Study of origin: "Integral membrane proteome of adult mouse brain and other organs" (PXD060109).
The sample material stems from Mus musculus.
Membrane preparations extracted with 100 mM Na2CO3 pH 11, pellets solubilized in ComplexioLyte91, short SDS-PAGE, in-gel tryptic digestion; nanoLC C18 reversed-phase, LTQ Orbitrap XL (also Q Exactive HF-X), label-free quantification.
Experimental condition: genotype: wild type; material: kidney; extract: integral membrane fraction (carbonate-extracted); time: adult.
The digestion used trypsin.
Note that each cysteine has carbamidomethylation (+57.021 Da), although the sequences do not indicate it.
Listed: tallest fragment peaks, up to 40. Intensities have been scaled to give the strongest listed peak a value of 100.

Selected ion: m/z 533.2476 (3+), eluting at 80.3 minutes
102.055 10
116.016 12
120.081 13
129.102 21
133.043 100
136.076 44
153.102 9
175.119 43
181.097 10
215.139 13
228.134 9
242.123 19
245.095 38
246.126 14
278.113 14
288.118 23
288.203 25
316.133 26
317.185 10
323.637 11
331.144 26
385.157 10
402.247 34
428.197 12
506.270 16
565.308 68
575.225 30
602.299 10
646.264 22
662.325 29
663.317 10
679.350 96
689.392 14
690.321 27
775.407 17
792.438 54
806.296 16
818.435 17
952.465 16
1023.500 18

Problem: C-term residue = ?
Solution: The residue is arginine (R).

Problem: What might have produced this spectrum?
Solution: LGCPM[Oxidation]ACLNYNIR [very high, 99%]

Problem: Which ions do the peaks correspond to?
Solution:
m/z 133.043: immonium C(cam)
m/z 136.076: immonium Y
m/z 153.102: b(2)-H2O
m/z 175.119: y(1)
m/z 228.134: internal-LN
m/z 245.095: internal-PM[Oxidation]
m/z 278.113: internal-NY
m/z 288.203: y(2)
m/z 316.133: internal-PM[Oxidation]A
m/z 331.144: b(3)
m/z 402.247: y(3)
m/z 428.197: b(4)
m/z 565.308: y(4)
m/z 575.225: b(5)
m/z 646.264: b(6)
m/z 662.325: y(5)-NH3
m/z 679.350: y(5)
m/z 775.407: y(6)-NH3
m/z 792.438: y(6)
m/z 806.296: b(7)
m/z 952.465: y(7)
m/z 1023.500: y(8)

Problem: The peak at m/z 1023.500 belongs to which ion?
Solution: The annotation at m/z 1023.500 is y(8), which stands for the last 8 residues (ACLNYNIR), charge 1+.

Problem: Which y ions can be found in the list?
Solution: y1, y2, y3, y4, y5, y6, y7 and y8.

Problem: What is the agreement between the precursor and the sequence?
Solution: With a calculated m/z of 533.2476, the error comes to -0.1 ppm.

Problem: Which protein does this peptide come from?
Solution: Long-chain fatty acid transport protein 2 (Slc27a2, O35488), residues 127 to 139.